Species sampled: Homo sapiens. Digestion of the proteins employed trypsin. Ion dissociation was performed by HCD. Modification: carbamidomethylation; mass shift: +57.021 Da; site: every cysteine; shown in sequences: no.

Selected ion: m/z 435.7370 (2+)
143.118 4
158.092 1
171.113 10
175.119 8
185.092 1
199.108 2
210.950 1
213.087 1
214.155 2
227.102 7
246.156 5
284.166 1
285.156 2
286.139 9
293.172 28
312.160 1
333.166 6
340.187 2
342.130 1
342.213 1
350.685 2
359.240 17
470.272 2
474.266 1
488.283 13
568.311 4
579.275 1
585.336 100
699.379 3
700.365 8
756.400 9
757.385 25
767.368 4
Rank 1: LGN(deam)PEIAR (confidence 0.99)
PTMs: deamidation on N3 | Precursor mass error: -1.4 ppm | Intensity explained: 89% | Bonds covered: 7 of 7 | Organism: Homo sapiens
Peak labels: a_2 (143.118), y_1-NH3 (158.092), b_2 (171.113), y_1 (175.119), internal N(deam)P-CO (185.092), internal PE-CO (199.108), internal N(deam)P (213.087), internal PE (227.102), y_2 (246.156), y_5-H2O 2+ (284.166), b_3 (286.139), y_5 2+ (293.172), internal PEI (340.187), internal N(deam)PE (342.130), y_3-NH3 (342.213), y_6 2+ (350.685), y_3 (359.240), y_4-H2O (470.272), y_4 (488.283), y_5-NH3 (568.311), y_5 (585.336), y_6 (700.365), y_7 (757.385)